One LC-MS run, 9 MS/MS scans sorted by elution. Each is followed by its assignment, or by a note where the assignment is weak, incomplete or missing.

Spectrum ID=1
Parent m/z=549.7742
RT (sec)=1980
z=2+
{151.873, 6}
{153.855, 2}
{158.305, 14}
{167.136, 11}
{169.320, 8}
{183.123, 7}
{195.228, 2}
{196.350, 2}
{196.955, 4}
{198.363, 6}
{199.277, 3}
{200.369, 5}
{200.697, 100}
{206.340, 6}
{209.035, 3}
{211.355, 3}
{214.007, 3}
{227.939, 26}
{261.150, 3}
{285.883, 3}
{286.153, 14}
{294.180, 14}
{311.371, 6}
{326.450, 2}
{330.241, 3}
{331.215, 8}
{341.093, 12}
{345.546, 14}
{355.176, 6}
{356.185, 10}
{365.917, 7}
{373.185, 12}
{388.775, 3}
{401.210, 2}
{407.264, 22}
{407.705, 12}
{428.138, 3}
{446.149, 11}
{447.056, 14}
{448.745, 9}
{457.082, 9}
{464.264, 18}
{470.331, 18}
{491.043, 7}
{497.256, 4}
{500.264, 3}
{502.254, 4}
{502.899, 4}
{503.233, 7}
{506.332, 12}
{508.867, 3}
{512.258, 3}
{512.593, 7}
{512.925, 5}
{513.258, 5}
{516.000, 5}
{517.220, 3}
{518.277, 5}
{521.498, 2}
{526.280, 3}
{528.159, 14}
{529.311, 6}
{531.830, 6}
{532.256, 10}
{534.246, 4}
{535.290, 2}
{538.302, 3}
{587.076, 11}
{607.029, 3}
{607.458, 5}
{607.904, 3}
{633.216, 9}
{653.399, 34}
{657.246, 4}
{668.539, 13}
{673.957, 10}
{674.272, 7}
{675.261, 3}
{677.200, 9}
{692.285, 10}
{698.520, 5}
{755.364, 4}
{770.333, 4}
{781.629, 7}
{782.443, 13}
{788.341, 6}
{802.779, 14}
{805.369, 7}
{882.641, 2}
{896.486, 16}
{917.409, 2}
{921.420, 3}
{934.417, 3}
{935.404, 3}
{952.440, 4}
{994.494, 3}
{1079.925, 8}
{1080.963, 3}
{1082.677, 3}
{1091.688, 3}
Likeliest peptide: N[Deamidated]SNEFVIFK
Estimated confidence: 0.95
Theoretical neutral mass: 1097.5393 Da; Error: -5.0 ppm
Peaks accounted for: y2 (294.18), y3 (407.26), b4-H2O (428.14), b4 (446.15), y7²⁺ (448.75), y4 (506.33), y5 (653.40), b6-H2O (674.27), b6-NH3 (675.26), b6 (692.29), y6 (782.44), b7-NH3 (788.34), b7 (805.37), y7 (896.49), b8-NH3 (935.40), b8 (952.44)

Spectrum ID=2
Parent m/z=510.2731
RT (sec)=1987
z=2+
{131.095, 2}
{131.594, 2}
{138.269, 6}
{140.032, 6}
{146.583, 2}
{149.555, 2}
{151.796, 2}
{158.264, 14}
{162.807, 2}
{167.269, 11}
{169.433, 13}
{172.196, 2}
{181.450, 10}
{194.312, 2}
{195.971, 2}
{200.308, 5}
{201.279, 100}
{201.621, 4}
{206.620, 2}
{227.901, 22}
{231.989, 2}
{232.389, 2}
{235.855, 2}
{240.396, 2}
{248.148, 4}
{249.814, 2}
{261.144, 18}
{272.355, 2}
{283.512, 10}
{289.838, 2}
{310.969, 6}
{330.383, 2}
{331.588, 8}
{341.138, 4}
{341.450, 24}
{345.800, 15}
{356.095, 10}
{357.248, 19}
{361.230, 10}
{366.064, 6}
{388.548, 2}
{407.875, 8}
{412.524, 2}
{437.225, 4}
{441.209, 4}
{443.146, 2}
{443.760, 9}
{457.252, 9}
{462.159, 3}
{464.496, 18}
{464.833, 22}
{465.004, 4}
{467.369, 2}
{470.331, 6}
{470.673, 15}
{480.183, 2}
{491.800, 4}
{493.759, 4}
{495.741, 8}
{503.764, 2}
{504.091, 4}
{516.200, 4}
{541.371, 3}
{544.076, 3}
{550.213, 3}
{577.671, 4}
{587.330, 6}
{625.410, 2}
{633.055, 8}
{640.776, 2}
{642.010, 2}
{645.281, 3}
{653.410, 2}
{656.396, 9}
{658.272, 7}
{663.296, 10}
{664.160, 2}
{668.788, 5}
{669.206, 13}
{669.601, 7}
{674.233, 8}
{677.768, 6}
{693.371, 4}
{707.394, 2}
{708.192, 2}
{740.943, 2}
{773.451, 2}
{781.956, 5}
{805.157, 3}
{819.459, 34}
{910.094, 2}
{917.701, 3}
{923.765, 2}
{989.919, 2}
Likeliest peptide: AEYN[Deamidated]AIPLK
Estimated confidence: 0.70
Peaks accounted for: y3 (357.25), y4 (470.33), y5 (541.37), b5 (550.21), b6-H2O (645.28), y6 (656.40), b6 (663.30), y7 (819.46)

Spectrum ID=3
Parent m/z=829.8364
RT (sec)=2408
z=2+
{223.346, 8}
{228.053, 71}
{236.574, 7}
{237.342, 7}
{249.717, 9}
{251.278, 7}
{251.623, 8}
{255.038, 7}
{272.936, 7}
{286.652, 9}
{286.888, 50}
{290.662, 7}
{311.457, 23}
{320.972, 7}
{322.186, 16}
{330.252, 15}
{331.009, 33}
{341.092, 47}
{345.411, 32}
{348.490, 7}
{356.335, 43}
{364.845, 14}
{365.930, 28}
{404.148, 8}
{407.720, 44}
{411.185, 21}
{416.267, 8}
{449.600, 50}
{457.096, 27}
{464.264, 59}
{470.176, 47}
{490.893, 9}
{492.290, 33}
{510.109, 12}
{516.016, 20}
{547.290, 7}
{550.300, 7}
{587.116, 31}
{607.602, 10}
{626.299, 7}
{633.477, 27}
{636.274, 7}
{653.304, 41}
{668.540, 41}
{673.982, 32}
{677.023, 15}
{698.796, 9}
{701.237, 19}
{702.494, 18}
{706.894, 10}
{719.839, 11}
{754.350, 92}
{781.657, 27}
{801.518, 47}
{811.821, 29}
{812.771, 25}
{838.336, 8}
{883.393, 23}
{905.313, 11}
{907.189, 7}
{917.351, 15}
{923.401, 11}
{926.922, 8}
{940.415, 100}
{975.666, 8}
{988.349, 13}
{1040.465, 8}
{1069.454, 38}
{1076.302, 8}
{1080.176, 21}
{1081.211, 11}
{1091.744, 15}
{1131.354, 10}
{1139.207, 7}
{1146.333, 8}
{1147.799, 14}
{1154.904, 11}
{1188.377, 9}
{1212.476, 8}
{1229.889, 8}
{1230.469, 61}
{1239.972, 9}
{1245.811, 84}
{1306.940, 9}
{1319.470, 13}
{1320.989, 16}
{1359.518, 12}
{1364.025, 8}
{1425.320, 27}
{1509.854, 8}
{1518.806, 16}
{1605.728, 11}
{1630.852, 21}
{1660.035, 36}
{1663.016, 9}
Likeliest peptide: Q[+0.9840]GLQ[+0.9840]C[+58.0055]EGETC[+58.0055]GLFR
Estimated confidence: 0.85
Other possibilities: QGLQ[+0.9840]C[+58.0055]EGETC[+58.0055]GLFR isolated at M+1 (0.05)
Either deamidation, or the instrument picked a heavier isotope.
Organism: Bombyx mori
Peaks accounted for (first sequence): y2 (322.19), LQ[+0.9840]C[+58.0055] internal (404.15), b4-H2O (411.19), y4 (492.29), y5-NH3 (636.27), y5 (653.30), b6-H2O (701.24), y6 (754.35), y7 (883.39), b8 (905.31), y8 (940.42), b9-H2O (988.35), y9 (1069.45), y10 (1230.47), b12-H2O (1319.47), y11 (1359.52)

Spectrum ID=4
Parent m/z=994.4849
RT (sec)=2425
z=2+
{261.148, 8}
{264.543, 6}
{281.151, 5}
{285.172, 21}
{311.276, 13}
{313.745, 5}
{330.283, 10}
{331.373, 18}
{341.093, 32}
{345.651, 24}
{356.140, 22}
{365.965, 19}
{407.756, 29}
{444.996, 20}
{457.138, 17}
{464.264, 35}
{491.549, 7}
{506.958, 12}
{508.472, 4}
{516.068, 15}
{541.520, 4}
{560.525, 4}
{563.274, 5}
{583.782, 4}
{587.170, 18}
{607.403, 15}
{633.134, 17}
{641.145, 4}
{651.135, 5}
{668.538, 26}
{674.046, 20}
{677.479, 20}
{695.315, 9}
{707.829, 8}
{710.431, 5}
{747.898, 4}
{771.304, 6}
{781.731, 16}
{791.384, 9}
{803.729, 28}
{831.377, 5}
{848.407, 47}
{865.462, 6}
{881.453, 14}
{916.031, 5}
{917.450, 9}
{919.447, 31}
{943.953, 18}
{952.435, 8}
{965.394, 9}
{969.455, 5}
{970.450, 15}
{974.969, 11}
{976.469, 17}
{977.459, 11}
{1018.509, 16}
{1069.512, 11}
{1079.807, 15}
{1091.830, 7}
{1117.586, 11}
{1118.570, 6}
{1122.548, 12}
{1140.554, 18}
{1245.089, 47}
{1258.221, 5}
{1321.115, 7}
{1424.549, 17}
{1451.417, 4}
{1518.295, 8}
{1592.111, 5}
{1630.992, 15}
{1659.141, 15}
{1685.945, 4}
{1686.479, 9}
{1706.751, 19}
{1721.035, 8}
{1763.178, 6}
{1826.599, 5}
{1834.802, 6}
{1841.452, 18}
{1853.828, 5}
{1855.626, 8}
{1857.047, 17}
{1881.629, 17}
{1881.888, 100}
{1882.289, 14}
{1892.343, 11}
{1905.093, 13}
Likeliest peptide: TYYAGSEVVVAGQ[Deamidated]VDTATR
Estimated confidence: 0.85
Theoretical neutral mass: 1986.9535 Da; Error: +0.9 ppm
Peaks accounted for: y5 (563.27), y7 (791.38), y8-NH3 (831.38), y8 (848.41), y9 (919.45), y18²⁺ (943.95), b9-H2O (952.44), b9 (970.45), y10 (1018.51), b10 (1069.51), y11 (1117.59), b11-H2O (1122.55), b11 (1140.55)

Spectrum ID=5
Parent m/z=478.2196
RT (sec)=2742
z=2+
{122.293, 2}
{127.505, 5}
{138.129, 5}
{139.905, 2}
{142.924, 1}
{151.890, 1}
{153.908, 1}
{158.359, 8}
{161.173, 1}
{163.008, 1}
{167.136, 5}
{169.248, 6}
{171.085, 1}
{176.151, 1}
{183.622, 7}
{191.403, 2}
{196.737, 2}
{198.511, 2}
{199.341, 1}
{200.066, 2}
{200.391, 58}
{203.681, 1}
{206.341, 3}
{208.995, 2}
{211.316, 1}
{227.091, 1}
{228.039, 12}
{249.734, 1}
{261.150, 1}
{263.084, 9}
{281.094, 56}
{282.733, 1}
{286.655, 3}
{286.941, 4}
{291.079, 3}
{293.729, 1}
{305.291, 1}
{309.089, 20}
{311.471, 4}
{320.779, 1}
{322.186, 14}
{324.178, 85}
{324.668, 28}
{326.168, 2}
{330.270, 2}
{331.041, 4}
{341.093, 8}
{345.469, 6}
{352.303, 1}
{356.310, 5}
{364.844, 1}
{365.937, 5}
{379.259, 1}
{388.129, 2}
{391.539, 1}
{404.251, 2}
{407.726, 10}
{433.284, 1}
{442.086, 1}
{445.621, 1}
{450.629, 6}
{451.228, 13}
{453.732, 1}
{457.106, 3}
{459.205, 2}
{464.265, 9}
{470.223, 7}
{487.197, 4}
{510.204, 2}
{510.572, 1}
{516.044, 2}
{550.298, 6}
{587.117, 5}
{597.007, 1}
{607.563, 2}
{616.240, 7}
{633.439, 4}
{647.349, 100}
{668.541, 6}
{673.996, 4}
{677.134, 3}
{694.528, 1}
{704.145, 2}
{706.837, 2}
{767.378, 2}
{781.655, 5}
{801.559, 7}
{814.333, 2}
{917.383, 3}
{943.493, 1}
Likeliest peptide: C[+58.0055]FPVEFR
Estimated confidence: 0.50
Peaks accounted for: a2 (281.09), b2-H2O (291.08), b2 (309.09), y2 (322.19), y5²⁺ (324.18), PVE internal (326.17), b3-H2O (388.13), y3 (451.23), b4-H2O (487.20), y4 (550.30), b5-H2O (616.24), y5 (647.35)

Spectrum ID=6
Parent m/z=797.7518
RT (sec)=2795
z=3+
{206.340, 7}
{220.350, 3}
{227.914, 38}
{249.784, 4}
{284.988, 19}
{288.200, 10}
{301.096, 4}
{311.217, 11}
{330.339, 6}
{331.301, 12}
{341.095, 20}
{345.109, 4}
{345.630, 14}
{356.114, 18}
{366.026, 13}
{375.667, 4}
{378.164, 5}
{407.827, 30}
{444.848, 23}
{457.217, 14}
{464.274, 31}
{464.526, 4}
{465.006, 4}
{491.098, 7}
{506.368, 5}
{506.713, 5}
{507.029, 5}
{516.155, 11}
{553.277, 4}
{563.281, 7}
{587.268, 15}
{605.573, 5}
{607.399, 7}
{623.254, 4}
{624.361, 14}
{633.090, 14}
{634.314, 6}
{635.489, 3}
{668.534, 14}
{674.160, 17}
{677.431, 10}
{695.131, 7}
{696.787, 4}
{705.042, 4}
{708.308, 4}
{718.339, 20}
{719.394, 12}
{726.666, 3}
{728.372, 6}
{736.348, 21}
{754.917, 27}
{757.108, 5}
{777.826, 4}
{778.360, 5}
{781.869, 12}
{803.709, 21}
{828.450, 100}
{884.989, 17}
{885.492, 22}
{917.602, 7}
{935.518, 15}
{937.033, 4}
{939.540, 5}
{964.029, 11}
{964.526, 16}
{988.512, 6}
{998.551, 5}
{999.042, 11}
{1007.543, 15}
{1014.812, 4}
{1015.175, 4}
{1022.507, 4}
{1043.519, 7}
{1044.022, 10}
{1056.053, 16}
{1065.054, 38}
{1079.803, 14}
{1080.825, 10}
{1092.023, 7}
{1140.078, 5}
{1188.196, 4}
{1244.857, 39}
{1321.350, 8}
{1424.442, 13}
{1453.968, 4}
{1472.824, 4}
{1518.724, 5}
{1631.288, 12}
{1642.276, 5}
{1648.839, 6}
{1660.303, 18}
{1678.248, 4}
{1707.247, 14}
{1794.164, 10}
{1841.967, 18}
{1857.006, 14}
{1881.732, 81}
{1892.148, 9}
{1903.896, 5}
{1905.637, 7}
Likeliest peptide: VYDSGTIFAPEILDIKPEDLR
Estimated confidence: 0.90
Theoretical neutral mass: 2390.2369 Da; Error: -1.4 ppm
Peaks accounted for: y2 (288.20), b3 (378.16), b7-H2O (718.34), y12²⁺ (719.39), b7 (736.35), y13²⁺ (754.92), y14²⁺ (828.45), y15²⁺ (884.99), y15²⁺ 13C (885.49), y16²⁺ (935.52), y17²⁺ (964.03), y17²⁺ 13C (964.53), y18²⁺ (1007.54), b19-H2O²⁺ (1043.52), b19-H2O²⁺ 13C (1044.02), y19-H2O²⁺ (1056.05), y19²⁺ (1065.05), b17-H2O (1841.97)

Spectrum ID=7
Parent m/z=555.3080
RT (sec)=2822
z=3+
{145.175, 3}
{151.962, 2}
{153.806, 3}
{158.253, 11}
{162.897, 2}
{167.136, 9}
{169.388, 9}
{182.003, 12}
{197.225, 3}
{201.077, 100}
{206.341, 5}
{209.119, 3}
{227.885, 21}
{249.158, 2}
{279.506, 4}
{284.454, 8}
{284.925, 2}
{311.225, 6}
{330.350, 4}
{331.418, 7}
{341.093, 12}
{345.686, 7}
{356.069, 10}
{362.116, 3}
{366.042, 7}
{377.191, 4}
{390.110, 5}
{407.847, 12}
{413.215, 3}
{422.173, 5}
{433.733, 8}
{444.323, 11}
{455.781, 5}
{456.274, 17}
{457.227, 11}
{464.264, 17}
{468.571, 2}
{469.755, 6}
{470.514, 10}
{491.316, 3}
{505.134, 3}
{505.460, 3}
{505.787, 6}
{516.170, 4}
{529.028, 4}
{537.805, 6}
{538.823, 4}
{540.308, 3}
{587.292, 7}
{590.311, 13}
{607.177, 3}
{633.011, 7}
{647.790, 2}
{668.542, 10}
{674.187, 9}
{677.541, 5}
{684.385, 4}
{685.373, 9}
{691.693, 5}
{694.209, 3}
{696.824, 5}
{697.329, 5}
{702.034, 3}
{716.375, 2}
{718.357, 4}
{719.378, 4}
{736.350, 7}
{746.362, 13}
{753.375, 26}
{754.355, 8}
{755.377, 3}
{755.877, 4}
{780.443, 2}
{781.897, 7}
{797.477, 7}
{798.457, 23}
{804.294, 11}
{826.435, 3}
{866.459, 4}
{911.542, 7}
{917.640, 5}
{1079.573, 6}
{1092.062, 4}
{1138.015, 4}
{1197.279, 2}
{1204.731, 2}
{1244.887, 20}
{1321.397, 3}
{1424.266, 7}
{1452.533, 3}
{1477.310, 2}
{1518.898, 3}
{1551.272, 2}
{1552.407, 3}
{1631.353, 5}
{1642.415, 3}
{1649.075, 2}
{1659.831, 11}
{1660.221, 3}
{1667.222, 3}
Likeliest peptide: ILEVTQ[Deamidated]ILYSNIQ[Deamidated]K
Estimated confidence: 0.35
Other possibilities: ILEVTQ[Deamidated]ILYSN[Deamidated]IQK (0.10)
Too few site-determining ions to place the modification firmly.
Peaks accounted for (first sequence): y6²⁺ (377.19), y7²⁺ (433.73), y5 (590.31), b6 (685.37), y12²⁺ (719.38), y6-NH3 (736.35), y6 (753.38), b7-H2O (780.44), b7 (798.46), y7 (866.46), b8 (911.54)

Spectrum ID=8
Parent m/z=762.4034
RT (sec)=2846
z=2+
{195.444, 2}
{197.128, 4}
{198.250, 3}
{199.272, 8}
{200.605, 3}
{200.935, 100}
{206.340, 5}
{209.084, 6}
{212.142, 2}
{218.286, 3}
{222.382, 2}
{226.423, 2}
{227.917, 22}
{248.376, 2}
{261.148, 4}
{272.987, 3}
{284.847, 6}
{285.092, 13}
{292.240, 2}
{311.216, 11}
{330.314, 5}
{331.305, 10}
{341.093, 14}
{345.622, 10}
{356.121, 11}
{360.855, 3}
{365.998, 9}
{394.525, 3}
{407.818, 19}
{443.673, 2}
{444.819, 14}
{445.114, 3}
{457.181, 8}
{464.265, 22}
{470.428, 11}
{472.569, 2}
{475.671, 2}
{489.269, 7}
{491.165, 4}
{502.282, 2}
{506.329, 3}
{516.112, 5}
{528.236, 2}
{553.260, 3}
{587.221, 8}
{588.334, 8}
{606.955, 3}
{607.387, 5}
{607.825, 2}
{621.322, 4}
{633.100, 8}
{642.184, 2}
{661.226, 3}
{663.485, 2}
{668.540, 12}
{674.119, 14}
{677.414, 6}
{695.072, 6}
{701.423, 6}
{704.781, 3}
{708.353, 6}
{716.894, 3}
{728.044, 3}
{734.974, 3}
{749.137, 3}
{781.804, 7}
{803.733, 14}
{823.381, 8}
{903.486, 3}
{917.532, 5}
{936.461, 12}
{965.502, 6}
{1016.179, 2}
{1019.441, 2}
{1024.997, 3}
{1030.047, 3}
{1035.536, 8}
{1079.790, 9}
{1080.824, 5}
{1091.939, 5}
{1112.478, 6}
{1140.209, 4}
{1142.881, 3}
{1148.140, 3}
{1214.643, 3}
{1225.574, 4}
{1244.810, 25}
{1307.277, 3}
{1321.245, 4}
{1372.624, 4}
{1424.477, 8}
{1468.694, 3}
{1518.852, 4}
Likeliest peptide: N[Deamidated]ILFVIN[Deamidated]SPDVYK
Estimated confidence: 0.65
Peaks accounted for: b4 (489.27), b5 (588.33), y5 (621.32), b6 (701.42), y6 (708.35), y7 (823.38), b8 (903.49), y8 (936.46), y9 (1035.54), b11 (1214.64)

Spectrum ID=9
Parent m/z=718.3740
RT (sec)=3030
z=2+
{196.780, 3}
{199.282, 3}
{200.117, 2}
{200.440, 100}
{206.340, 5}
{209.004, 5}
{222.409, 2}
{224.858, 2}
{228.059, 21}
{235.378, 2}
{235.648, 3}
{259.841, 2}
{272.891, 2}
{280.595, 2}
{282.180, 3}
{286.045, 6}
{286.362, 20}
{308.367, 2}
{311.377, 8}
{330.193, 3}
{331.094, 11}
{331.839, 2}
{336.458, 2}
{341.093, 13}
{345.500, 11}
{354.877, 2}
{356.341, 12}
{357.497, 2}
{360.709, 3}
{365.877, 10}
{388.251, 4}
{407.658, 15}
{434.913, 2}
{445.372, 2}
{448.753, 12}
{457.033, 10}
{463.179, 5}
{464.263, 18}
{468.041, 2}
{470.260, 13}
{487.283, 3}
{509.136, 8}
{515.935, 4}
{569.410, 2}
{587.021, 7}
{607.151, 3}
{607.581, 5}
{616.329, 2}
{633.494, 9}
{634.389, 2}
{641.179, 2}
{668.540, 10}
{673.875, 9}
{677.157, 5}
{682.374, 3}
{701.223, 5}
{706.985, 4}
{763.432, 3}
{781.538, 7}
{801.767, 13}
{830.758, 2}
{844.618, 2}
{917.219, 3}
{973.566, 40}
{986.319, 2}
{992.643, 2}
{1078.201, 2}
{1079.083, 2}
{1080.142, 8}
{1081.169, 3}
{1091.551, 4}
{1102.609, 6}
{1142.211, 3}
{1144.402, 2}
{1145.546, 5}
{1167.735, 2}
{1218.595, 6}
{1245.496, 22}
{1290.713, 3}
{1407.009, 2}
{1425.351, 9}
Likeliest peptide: GFQ[Deamidated]EPIEFVGIAK
Estimated confidence: 0.85
Theoretical neutral mass: 1434.7395 Da; Error: -4.2 ppm; Organism: Bombyx mori
Peaks accounted for: y4 (388.25), b4 (463.18), y9²⁺ (487.28), y11²⁺ (616.33), y6 (634.39), y7 (763.43), y9 (973.57), y10 (1102.61), b11 (1218.60)

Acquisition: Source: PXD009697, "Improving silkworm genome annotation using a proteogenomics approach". Material from Bombyx mori was analysed. The digesting enzyme was trypsin. Tandem mass spectra were obtained on LTQ Orbitrap.